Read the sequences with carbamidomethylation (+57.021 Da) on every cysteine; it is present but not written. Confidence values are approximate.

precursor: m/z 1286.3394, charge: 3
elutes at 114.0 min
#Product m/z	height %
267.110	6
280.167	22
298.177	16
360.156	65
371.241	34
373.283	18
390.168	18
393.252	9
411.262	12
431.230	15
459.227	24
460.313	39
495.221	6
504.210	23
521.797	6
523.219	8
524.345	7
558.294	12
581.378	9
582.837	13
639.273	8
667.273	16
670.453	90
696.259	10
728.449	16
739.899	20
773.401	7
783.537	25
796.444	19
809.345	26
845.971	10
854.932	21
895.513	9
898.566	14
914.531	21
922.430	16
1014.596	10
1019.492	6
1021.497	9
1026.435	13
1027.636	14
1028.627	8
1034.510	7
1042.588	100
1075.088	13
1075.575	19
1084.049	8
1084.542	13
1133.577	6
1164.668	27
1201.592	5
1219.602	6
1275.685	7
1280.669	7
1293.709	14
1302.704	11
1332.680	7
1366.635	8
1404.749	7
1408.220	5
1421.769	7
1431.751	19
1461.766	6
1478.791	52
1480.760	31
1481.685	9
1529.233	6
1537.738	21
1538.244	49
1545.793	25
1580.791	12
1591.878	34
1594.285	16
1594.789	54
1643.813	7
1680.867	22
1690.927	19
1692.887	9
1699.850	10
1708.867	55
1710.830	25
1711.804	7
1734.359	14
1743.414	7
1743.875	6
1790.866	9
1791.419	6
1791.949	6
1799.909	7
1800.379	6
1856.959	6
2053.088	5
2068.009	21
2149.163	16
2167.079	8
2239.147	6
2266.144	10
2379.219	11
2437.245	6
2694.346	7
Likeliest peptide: TIRPLFWQPYENYPFDVVLGQEHEDIPISLLK [confident, 99%]
PTMs: none | Calculated mass: 3855.9876 Da | Share of listed intensity explained: 77% | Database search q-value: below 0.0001 | Precursor neutral mass: 3855.996 Da
Ions assigned: 267.110 [int EH], 280.167 [int PIS-H2O], 298.177 [int PIS], 360.156 [int PFD], 371.241 [b3], 373.283 [y3], 390.168 [int PYE], 411.262 [int IPIS], 459.227 [int PFDV], 460.313 [y4], 495.221 [int HEDI], 504.210 [int PYEN], 521.797 [b8++], 523.219 [int YPFD], 524.345 [int PISLL], 558.294 [int PFDVV], 581.378 [b5], 582.837 [y10++], 667.273 [int PYENY], 670.453 [y6], 728.449 [b6], 739.899 [y13++], 773.401 [b12++], 783.537 [y7], 796.444 [y14++], 845.971 [y15++], 854.932 [b13++], 895.513 [y16++], 898.566 [y8], 914.531 [b7], 1014.596 [a8], 1034.510 [b16++], 1042.588 [b8], 1075.088 [y19++], 1084.049 [b17++], 1084.542 [b17++ iso1], 1133.577 [b18++], 1164.668 [y10], 1280.669 [precursor-NH3+++], 1293.709 [y11], 1302.704 [b10], 1404.749 [y12-NH3], 1408.220 [y24++], 1421.769 [y12], 1431.751 [b11], 1461.766 [y13-NH3], 1478.791 [y13], 1529.233 [b25-NH3++], 1537.738 [b25++], 1538.244 [b25++ iso1], 1545.793 [b12], 1591.878 [y14], 1594.285 [b26++], 1594.789 [b26++ iso1], 1680.867 [a13], 1708.867 [b13], 1734.359 [b29-NH3++], 2068.009 [b16], 2149.163 [y19], 2167.079 [b17], 2266.144 [b18], 2379.219 [b19]

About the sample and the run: Sample from Bombyx mori. Conditions of this sample: material: whole animal; time: pupa, day 3 post-pupation; stage: pupa. Digestion enzyme: trypsin. The instrument in this experiment was Orbitrap Exploris 480; ions were fragmented by HCD.